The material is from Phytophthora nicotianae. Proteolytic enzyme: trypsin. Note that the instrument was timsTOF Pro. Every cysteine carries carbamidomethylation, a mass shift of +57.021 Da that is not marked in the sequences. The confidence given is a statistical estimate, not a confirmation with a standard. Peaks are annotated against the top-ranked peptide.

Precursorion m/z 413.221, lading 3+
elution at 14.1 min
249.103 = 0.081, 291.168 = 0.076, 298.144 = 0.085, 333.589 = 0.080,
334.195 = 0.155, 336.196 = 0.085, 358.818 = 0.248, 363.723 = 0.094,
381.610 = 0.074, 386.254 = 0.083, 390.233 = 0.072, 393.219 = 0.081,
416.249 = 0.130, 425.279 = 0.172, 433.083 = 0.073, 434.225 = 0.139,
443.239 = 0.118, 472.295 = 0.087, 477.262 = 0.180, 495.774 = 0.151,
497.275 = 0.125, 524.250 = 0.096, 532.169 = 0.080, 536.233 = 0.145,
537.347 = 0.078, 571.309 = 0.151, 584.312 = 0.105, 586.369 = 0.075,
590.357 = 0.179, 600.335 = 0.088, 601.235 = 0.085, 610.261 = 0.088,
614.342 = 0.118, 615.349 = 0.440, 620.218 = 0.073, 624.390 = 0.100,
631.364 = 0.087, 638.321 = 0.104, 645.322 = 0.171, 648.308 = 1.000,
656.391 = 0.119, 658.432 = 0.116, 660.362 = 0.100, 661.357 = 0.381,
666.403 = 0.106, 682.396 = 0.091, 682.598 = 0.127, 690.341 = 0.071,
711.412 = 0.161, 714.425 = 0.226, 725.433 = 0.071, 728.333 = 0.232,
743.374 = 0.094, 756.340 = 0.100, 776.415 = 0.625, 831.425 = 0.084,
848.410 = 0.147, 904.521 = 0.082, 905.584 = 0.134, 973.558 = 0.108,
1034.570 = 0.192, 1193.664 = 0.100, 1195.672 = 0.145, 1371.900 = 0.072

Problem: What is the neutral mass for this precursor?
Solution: Applying (m/z − 1.00728) × 3 yields 1236.641 Da.

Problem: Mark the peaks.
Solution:
291.168  y3 +SGK
390.233  y4 +V
477.262  y5 +S
590.357  y6 +L
776.415  y8 +GE
904.521  y9 +K
648.308  b6
848.410  b8 +LS
1034.570  y10-NH3
743.374  b7-H2O

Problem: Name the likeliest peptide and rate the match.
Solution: ADFKGELSVSGK (confidence 99%)

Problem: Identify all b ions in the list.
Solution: b6 and b8.